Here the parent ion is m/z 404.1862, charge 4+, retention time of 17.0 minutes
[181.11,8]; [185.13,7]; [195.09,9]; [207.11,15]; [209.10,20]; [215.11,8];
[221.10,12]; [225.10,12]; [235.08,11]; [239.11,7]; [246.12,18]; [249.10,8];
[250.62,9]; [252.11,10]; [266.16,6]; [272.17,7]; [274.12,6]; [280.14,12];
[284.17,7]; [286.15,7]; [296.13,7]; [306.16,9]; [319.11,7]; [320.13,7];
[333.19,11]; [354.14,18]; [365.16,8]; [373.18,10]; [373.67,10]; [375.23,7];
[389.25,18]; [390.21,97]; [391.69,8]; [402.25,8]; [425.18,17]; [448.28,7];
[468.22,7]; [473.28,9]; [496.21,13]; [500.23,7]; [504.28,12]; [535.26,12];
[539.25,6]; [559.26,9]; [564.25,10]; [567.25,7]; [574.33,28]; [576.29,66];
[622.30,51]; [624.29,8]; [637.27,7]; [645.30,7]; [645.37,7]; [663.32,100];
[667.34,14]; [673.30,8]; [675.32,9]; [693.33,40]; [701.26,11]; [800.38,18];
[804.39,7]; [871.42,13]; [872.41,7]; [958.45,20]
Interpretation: LSGM[+15.9949]NHSAHSWGTGR
Confidence: 0.99
Could also be: none in contention
Intensity explained: 49%
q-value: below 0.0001
Precursor neutral mass: 1612.716 Da
Residues whose order the peaks leave open: L1-H6, T13-R15
Ion assignments:
[181.11,8] (int(AH-CO)); [185.13,7] (?); [195.09,9] (?); [207.11,15] (?); [209.10,20] (int(AH)); [215.11,8] (y2-NH3);
[221.10,12] (?); [225.10,12] (int(HS)); [235.08,11] (?); [239.11,7] (?); [246.12,18] (int(SW-CO)); [249.10,8] (?);
[250.62,9] (?); [252.11,10] (int(NH)); [266.16,6] (?); [272.17,7] (?); [274.12,6] (int(SW)); [280.14,12] (y5-NH3^2+);
[284.17,7] (?); [286.15,7] (?); [296.13,7] (int(HSA)); [306.16,9] (?); [319.11,7] (?); [320.13,7] (b6-NH3^2+);
[333.19,11] (y3); [354.14,18] (?); [365.16,8] (?); [373.18,10] (y4-NH3); [373.67,10] (?); [375.23,7] (?);
[389.25,18] (?); [390.21,97] (y4); [391.69,8] (y7-H2O^2+); [402.25,8] (?); [425.18,17] (?); [448.28,7] (?);
[468.22,7] (?); [473.28,9] (?); [496.21,13] (?); [500.23,7] (?); [504.28,12] (?); [535.26,12] (?);
[539.25,6] (y10-H2O^2+); [559.26,9] (y5-NH3); [564.25,10] (?); [567.25,7] (?); [574.33,28] (?); [576.29,66] (y5);
[622.30,51] (?); [624.29,8] (?); [637.27,7] (?); [645.30,7] (?); [645.37,7] (?); [663.32,100] (y6);
[667.34,14] (?); [673.30,8] (?); [675.32,9] (?); [693.33,40] (?); [701.26,11] (?); [800.38,18] (y7);
[804.39,7] (?); [871.42,13] (y8); [872.41,7] (?); [958.45,20] (y9)

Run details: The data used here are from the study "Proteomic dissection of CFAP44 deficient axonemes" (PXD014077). This one is from Leishmania mexicana MHOM/GT/2001/U1103. Recorded for this sample: strain: MHOM/GT/2001/U1103 Cas9 T7; material: flagellar skeletons (axonemes) of promastigotes; genotype: parental (Cas9 T7); extract: detergent- and salt-insoluble flagellar skeleton fraction. Protease for the digest: trypsin. Run on Q Exactive, fragmented with HCD.